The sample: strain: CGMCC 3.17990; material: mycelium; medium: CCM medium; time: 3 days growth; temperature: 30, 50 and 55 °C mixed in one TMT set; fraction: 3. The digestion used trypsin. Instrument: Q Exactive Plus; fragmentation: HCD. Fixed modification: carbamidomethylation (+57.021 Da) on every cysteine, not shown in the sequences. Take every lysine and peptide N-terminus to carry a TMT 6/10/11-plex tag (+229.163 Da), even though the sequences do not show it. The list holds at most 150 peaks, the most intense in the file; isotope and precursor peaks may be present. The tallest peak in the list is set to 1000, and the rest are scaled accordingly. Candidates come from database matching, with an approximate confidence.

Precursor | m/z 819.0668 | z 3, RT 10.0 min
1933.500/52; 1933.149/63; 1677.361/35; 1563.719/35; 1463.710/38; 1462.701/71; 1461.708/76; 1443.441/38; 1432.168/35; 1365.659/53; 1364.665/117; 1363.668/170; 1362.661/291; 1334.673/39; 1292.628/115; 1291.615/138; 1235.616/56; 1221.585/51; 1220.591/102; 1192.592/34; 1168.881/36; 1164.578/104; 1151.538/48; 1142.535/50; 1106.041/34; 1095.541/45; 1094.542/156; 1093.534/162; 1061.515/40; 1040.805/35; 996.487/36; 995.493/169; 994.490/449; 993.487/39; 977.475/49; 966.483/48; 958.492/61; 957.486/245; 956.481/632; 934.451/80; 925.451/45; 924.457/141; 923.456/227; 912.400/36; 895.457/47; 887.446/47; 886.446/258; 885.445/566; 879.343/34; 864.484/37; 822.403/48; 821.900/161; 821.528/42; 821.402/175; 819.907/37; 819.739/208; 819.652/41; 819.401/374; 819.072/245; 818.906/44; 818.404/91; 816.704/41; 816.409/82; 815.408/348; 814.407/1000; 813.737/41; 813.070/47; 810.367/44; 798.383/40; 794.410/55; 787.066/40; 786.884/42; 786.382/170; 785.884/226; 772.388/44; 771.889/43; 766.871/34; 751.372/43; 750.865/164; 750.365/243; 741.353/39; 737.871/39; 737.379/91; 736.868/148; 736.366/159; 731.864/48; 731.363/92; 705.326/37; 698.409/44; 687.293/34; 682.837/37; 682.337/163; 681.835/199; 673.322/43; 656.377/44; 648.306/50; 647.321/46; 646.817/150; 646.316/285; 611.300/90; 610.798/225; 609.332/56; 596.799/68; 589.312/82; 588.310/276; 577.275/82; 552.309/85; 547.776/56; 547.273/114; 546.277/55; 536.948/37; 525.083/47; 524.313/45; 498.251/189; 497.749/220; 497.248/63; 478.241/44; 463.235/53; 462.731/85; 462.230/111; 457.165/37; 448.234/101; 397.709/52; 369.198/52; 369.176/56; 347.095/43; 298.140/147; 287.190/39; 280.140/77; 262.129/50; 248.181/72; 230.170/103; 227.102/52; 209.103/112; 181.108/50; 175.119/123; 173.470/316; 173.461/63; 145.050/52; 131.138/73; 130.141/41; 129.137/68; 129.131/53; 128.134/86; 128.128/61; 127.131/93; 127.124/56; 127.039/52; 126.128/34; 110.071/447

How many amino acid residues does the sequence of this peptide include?
A total of 23 residues.

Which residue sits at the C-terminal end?
Arginine, R.

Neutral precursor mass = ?
First m/z − 1.00728, then × 3: 2454.179 Da.

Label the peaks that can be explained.
175.119 (y1); 588.310 (y6); 814.407 (y8); 885.445 (y9); 956.481 (y10); 1093.534 (y11); 547.273 (y11²⁺); 1164.578 (y12); 1235.616 (y13); 1461.708 (y15); 731.363 (y15²⁺); 766.871 (y16²⁺); 287.190 (b1); 552.309 (b3); 609.332 (b4); 369.198 (b5²⁺); 794.410 (b6); 397.709 (b6²⁺); 923.456 (b7); 462.230 (b7²⁺); 994.490 (b8); 497.749 (b8²⁺); 546.277 (b9²⁺); 1220.591 (b10); 610.798 (b10²⁺); 1291.615 (b11); 646.316 (b11²⁺); 1362.661 (b12); 681.835 (b12²⁺); 750.365 (b13²⁺); 785.884 (b14²⁺); 821.402 (b15²⁺); 934.451 (b17²⁺); 673.322 (b12-NH3²⁺); 741.353 (b13-H2O²⁺); 524.313 (a3); 895.457 (a7); 1192.592 (a10); 1334.673 (a12); 813.070 (p-H2O³⁺); 819.072 (p³⁺); 181.108 (int(AH-CO)); 209.103 (int(AH)); 227.102 (int(PE)); 280.140 (int(AAH)); 298.140 (int(EAP)); 369.176 (int(APEA)); 577.275 (int(PEAAHA)); 110.071 (immonium H); 230.170 (intact tag); 126.128 (reporter ion); 127.124 (reporter ion); 127.131 (reporter ion); 128.128 (reporter ion); 128.134 (reporter ion); 129.131 (reporter ion); 129.137 (reporter ion); 130.141 (reporter ion); 131.138 (reporter ion); 462.731 (b7²⁺ isotope); 463.235 (b7²⁺ 2nd isotope); 498.251 (b8²⁺ isotope); 547.776 (y11²⁺ isotope); 589.312 (y6 isotope); 611.300 (b10²⁺ isotope); 646.817 (b11²⁺ isotope); 647.321 (b11²⁺ 2nd isotope); 682.337 (b12²⁺ isotope); 682.837 (b12²⁺ 2nd isotope); 731.864 (y15²⁺ isotope); 750.865 (b13²⁺ isotope); 751.372 (b13²⁺ 2nd isotope); 786.382 (b14²⁺ isotope); 786.884 (b14²⁺ 2nd isotope); 815.408 (y8 isotope); 816.409 (y8 2nd isotope); 819.401 (p³⁺ isotope); 819.739 (p³⁺ 2nd isotope); 821.900 (b15²⁺ isotope); 822.403 (b15²⁺ 2nd isotope); 886.446 (y9 isotope); 887.446 (y9 2nd isotope); 924.457 (b7 isotope); 957.486 (y10 isotope); 958.492 (y10 2nd isotope); 995.493 (b8 isotope); 1094.542 (y11 isotope); 1095.541 (y11 2nd isotope); 1221.585 (b10 isotope); 1292.628 (b11 isotope); 1363.668 (b12 isotope); 1364.665 (b12 2nd isotope); 1365.659 (b12 3rd isotope); 1462.701 (y15 isotope); 1463.710 (y15 2nd isotope)

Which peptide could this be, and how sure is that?
1) GQHGQGEAPEAAHAAPEPSSAAR: 99%